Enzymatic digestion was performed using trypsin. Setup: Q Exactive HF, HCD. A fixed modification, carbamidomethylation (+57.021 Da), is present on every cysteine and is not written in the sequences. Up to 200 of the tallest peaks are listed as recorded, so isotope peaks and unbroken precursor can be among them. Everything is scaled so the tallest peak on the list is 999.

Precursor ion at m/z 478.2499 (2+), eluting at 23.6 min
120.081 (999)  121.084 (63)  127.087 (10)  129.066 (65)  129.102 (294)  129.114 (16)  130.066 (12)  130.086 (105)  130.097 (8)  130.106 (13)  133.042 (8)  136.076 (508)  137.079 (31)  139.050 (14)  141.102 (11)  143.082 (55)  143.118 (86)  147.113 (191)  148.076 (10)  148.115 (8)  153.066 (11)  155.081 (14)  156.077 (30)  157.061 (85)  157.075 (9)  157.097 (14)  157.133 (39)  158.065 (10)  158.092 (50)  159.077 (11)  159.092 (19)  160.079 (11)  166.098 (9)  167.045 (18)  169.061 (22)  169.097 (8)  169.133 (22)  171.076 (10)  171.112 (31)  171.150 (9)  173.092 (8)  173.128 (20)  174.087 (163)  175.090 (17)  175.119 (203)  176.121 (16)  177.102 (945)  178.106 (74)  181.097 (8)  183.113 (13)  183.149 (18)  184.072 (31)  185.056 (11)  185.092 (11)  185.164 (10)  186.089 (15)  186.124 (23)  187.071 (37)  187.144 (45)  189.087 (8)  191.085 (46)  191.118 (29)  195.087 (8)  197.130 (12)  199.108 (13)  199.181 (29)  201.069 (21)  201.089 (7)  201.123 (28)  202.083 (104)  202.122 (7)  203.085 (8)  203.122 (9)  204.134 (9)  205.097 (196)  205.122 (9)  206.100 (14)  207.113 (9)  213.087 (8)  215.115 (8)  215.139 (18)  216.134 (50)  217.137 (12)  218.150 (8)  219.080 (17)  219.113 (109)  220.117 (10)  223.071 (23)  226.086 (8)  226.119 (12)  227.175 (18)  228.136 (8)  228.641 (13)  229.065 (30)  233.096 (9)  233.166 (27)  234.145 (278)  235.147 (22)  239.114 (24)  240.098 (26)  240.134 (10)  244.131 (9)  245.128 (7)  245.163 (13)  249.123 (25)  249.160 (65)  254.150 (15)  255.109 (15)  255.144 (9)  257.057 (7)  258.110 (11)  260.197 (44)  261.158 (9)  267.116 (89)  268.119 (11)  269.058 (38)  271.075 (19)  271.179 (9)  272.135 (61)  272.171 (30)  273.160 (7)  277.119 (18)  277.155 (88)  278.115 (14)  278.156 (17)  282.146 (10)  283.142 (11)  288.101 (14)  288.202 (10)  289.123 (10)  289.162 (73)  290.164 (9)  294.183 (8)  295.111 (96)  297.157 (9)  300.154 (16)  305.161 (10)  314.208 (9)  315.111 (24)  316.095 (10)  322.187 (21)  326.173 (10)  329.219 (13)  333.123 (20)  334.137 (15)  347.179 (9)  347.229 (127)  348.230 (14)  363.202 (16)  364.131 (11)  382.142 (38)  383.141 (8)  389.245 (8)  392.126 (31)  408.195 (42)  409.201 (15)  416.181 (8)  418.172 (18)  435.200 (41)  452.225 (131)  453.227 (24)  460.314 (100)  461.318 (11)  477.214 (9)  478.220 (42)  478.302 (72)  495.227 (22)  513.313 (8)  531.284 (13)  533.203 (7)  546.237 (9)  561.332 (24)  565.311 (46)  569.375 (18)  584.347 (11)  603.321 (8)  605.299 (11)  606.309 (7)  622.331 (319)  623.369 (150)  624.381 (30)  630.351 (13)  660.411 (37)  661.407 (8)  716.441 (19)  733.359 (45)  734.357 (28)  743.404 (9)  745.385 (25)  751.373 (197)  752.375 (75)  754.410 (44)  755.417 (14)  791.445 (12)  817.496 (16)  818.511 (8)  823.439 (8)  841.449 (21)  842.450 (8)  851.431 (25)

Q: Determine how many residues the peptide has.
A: Residue count: 8.

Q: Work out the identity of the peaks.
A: y1 = 147.113; y2 = 234.145; y3 = 347.229; y4 = 460.314; y5 = 623.369; y6 = 754.410; y7 = 841.449; b2 = 202.083; b3 = 333.123; y1-H2O = 129.102; y1-NH3 = 130.086; y2-H2O = 216.134; y3-H2O = 329.219; y7-H2O = 823.439; b2-H2O = 184.072; b2-NH3 = 185.056; b3-H2O = 315.111; b3-NH3 = 316.095; a2 = 174.087; int LIS = 314.208; int SMY-H2O = 364.131; int SMY = 382.142; int MYL = 408.195; int SMYL = 495.227; Y immonium = 136.076; Y immonium iso1 = 137.079; y1 iso1 = 148.115; a2 iso1 = 175.090; b2 iso1 = 203.085; y2-H2O iso1 = 217.137; y2 iso1 = 235.147; y3 iso1 = 348.230; int MYL iso1 = 409.201; y4 iso1 = 461.318; y6 iso1 = 755.417; y7 iso1 = 842.450

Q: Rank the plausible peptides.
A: NSMYLISK, confident, 99%
Probable co-eluting peptide: GFEGLYNR (2+, m/z 478.24): y1 = 175.119; b2 = 205.097; y2 = 289.162; b3 = 334.137; y3 = 452.225; y4 = 565.311; y5 = 622.331; y6 = 751.373